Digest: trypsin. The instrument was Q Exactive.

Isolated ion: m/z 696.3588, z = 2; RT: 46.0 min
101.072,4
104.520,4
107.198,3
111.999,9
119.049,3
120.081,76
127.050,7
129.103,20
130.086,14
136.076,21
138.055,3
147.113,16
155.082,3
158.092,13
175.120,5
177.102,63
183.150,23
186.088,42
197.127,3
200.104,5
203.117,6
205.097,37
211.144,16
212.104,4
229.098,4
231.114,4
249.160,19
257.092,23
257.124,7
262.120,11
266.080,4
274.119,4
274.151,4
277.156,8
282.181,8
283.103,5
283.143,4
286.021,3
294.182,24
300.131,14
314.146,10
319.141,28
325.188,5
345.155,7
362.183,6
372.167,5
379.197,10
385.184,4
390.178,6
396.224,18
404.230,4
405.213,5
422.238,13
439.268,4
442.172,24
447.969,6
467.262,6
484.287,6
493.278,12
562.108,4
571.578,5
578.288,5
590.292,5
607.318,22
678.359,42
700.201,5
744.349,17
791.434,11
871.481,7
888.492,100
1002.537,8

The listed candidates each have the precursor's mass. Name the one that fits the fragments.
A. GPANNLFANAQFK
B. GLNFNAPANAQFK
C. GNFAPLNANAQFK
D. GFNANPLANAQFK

It is D, GFNANPLANAQFK. Counting the matched b and y ions gives 7 for A, 6 for B, 9 for C and 13 for D.

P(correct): 0.99
Peak labels:
Imm-Q: 101.072
Imm-F: 120.081
y1-H2O: 129.103
y1-NH3: 130.086
y1: 147.113
internal NA-CO: 158.092
a2: 177.102
internal PL-CO: 183.150
internal NA: 186.088
internal AQ: 200.104
b2: 205.097
internal PL: 211.144
internal NP: 212.104
internal ANA: 257.124
internal FN: 262.120
y2-NH3: 277.156
internal PLA: 282.181
y2: 294.182
internal NAN: 300.131
internal NAQ: 314.146
b3: 319.141
internal NPL: 325.188
a4: 362.183
b4-H2O: 372.167
internal ANAQ: 385.184
b4: 390.178
y7(2+): 396.224
y3-H2O: 404.230
y3-NH3: 405.213
y3: 422.238
internal PLANA: 467.262
y4: 493.278
y5-NH3: 590.292
y5: 607.318
y6: 678.359
y7: 791.434
y8: 888.492
y9: 1002.537